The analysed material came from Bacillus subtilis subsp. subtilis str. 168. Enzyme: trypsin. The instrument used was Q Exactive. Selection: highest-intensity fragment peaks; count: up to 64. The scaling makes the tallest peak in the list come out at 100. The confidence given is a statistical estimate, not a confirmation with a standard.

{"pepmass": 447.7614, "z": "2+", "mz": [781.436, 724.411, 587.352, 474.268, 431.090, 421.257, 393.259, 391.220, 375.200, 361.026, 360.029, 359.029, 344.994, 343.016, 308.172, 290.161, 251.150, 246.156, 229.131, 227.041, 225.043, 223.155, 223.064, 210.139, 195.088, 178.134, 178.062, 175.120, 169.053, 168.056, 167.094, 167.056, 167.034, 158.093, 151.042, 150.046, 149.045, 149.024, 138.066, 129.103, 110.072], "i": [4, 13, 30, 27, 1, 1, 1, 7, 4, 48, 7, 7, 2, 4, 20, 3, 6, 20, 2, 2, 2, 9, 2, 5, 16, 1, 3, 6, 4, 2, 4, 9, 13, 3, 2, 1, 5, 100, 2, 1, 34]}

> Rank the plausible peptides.
IGHIVEAR
Probability: 0.99
Could also be: none found

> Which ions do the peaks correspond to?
[(175.120, "y(1)"), (246.156, "y(2)"), (375.200, "y(3)"), (474.268, "y(4)"), (587.352, "y(5)"), (724.411, "y(6)"), (781.436, "y(7)"), (391.220, "y(7)^2+"), (308.172, "b(3)"), (421.257, "b(4)"), (158.093, "y(1)-17"), (229.131, "y(2)-17"), (290.161, "b(3)-18"), (393.259, "a(4)"), (110.072, "H immonium")]

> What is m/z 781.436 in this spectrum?
The ion y(7) accounts for m/z 781.436: the last 7 residues (GHIVEAR), charge 1+.

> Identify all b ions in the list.
b3 and b4.

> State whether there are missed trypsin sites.
No missed sites.